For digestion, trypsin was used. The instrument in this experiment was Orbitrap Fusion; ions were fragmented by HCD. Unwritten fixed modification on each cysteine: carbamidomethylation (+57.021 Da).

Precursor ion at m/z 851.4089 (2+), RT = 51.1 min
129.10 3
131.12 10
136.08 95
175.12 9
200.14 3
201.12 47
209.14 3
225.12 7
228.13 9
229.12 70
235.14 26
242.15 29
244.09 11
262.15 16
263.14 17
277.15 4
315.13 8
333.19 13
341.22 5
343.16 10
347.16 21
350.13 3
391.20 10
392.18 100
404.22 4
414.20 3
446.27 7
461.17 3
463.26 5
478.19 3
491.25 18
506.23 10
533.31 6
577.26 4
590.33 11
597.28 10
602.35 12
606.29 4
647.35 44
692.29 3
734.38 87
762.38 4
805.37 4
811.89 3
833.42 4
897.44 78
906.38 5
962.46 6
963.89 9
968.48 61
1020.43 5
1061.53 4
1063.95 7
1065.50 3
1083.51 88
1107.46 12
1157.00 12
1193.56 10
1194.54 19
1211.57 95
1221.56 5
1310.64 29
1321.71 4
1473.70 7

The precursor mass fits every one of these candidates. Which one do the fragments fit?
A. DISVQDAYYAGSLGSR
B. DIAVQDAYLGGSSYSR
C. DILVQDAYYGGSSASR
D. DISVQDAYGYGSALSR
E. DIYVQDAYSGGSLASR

E fits best. Matches among the b and y ions: 5 for A, 4 for B, 5 for C, 7 for D and 19 for E.

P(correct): 99%
Assignments:
175.12 y1 +R
262.15 y2 +S
333.19 y3 +A
446.27 y4 +L
533.31 y5 +S
590.33 y6 +G
647.35 y7 +G
734.38 y8 +S
897.44 y9 +Y
968.48 y10 +A
1083.51 y11 +D
1211.57 y12 +Q
606.29 y12++
1310.64 y13 +V
1473.70 y14 +Y
229.12 b2 +DI
392.18 b3 +Y
491.25 b4 +V
805.37 b7 +QDA
1065.50 y11-H2O
1193.56 y12-H2O
1194.54 y12-NH3
597.28 y12-H2O++
201.12 a2
463.26 a4
200.14 int VQ-CO
228.13 int VQ
235.14 int YV-CO
244.09 int QD
263.14 int YV
277.15 int IY
315.13 int QDA
343.16 int VQD
350.13 int DAY
391.20 int YVQ
414.20 int VQDA
478.19 int QDAY
506.23 int YVQD
136.08 imm(Y)